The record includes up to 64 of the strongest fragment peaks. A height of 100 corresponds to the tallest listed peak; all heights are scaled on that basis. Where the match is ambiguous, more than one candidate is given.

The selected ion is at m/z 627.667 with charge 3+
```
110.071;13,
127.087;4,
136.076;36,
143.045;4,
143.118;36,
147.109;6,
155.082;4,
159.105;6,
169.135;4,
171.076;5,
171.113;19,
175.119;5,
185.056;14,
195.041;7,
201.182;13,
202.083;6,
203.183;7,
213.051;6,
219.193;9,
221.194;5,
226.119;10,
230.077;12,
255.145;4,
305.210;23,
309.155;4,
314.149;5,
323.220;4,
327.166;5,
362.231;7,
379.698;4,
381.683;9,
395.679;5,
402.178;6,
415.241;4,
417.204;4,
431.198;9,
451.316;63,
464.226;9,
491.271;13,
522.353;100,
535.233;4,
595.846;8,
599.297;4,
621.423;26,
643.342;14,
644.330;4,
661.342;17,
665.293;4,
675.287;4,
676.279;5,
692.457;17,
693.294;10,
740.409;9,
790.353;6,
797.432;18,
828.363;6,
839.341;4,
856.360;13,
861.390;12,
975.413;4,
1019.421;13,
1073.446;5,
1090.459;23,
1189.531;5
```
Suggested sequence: DNPQTHYYAVAVAK(+304.21)
Probability: 99%
Other candidates: none
Calculated monoisotopic mass: 1879.9735 Da; Explained intensity: 66%; Bonds covered: 9 of 13; Source protein: Serotransferrin (TF, A0A452FJF9); Position in protein: 107-120; Protein's organism: Capra hircus; Residues whose order the peaks leave open: D1-N2, P3-H6
Ion assignments:
```
110.071;13 imm(H),
127.087;4 ?,
136.076;36 imm(Y),
143.045;4 ?,
143.118;36 int AV-CO,
147.109;6 ?,
155.082;4 ?,
159.105;6 ?,
169.135;4 ?,
171.076;5 ?,
171.113;19 int AV,
175.119;5 ?,
185.056;14 ?,
195.041;7 ?,
201.182;13 ?,
202.083;6 a2,
203.183;7 ?,
213.051;6 b2-NH3,
219.193;9 ?,
221.194;5 ?,
226.119;10 int PQ,
230.077;12 b2,
255.145;4 ?,
305.210;23 cleaved tag,
309.155;4 int PQT-H2O,
314.149;5 ?,
323.220;4 ?,
327.166;5 int PQT,
362.231;7 ?,
379.698;4 ?,
381.683;9 ?,
395.679;5 ?,
402.178;6 int THY,
415.241;4 ?,
417.204;4 ?,
431.198;9 ?,
451.316;63 y1,
464.226;9 int PQTH,
491.271;13 ?,
522.353;100 y2,
535.233;4 int HYYA,
595.846;8 ?,
599.297;4 ?,
621.423;26 y3,
643.342;14 ?,
644.330;4 ?,
661.342;17 ?,
665.293;4 ?,
675.287;4 b6-H2O,
676.279;5 b6-NH3,
692.457;17 y4,
693.294;10 b6,
740.409;9 ?,
790.353;6 int PQTHYY,
797.432;18 ?,
828.363;6 a7,
839.341;4 b7-NH3,
856.360;13 b7,
861.390;12 ?,
975.413;4 ?,
1019.421;13 b8,
1073.446;5 b9-NH3,
1090.459;23 b9,
1189.531;5 b10
```

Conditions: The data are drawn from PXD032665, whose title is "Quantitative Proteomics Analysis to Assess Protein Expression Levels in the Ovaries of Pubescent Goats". The sample comes from Capra hircus. Sample details: strain: Anhui white goat; material: ovary; itraq mix: prepubertal and pubertal ovaries. Protein cleavage by trypsin. Data acquired on Q Exactive HF.